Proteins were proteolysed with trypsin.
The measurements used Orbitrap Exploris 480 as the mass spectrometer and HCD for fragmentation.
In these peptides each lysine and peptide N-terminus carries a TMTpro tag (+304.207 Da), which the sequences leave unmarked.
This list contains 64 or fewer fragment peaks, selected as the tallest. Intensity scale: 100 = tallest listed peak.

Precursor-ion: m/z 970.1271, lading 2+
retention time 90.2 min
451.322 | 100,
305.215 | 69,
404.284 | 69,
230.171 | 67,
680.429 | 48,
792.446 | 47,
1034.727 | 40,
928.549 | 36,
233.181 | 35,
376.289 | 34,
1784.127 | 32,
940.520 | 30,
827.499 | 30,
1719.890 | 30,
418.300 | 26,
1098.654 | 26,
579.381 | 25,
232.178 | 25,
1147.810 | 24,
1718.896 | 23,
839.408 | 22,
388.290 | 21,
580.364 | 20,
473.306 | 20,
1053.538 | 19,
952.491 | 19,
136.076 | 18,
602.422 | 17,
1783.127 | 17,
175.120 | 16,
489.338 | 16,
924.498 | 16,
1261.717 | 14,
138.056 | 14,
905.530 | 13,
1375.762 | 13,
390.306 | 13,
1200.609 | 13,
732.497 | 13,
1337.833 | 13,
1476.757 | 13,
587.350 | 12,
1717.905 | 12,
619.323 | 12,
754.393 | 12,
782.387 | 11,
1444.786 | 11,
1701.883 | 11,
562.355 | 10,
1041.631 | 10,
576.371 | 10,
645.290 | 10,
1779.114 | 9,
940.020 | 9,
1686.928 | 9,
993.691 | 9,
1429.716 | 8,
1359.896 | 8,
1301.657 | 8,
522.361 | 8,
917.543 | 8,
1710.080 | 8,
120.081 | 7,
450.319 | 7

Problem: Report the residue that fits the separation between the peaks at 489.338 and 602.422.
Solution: The residue matching the gap of 113.084 is leucine or isoleucine (L/I), residue mass 113.084.

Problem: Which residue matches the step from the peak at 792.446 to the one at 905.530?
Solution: For a gap of 113.084, the match is leucine or isoleucine (L/I), with residue mass 113.084.

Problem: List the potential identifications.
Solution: LAIKLPDEK
ID confidence: 99%

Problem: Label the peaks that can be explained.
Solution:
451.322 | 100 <y1>,
305.215 | 69 <whole tag>,
404.284 | 69 <?>,
230.171 | 67 <?>,
680.429 | 48 <?>,
792.446 | 47 <y4>,
1034.727 | 40 <b4>,
928.549 | 36 <?>,
233.181 | 35 <?>,
376.289 | 34 <?>,
1784.127 | 32 <?>,
940.520 | 30 <?>,
827.499 | 30 <?>,
1719.890 | 30 <?>,
418.300 | 26 <b1>,
1098.654 | 26 <?>,
579.381 | 25 <?>,
232.178 | 25 <?>,
1147.810 | 24 <b5>,
1718.896 | 23 <?>,
839.408 | 22 <?>,
388.290 | 21 <?>,
580.364 | 20 <y2>,
473.306 | 20 <?>,
1053.538 | 19 <?>,
952.491 | 19 <?>,
136.076 | 18 <?>,
602.422 | 17 <b3>,
1783.127 | 17 <?>,
175.120 | 16 <?>,
489.338 | 16 <b2>,
924.498 | 16 <?>,
1261.717 | 14 <?>,
138.056 | 14 <?>,
905.530 | 13 <y5>,
1375.762 | 13 <?>,
390.306 | 13 <a1>,
1200.609 | 13 <?>,
732.497 | 13 <?>,
1337.833 | 13 <y6>,
1476.757 | 13 <?>,
587.350 | 12 <?>,
1717.905 | 12 <?>,
619.323 | 12 <?>,
754.393 | 12 <?>,
782.387 | 11 <?>,
1444.786 | 11 <?>,
1701.883 | 11 <?>,
562.355 | 10 <y2-H2O>,
1041.631 | 10 <?>,
576.371 | 10 <?>,
645.290 | 10 <?>,
1779.114 | 9 <?>,
940.020 | 9 <?>,
1686.928 | 9 <?>,
993.691 | 9 <?>,
1429.716 | 8 <?>,
1359.896 | 8 <b7>,
1301.657 | 8 <?>,
522.361 | 8 <?>,
917.543 | 8 <?>,
1710.080 | 8 <?>,
120.081 | 7 <?>,
450.319 | 7 <?>

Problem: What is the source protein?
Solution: ATP-dependent 6-phosphofructokinase, platelet type (Pfkp, Q9WUA3), residues 396 to 404.

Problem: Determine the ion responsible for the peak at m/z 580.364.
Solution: m/z 580.364: y2, the last 2 residues (EK), charge 1+.

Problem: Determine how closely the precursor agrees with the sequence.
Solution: The error is +3.2 ppm relative to the theoretical m/z of 970.1240.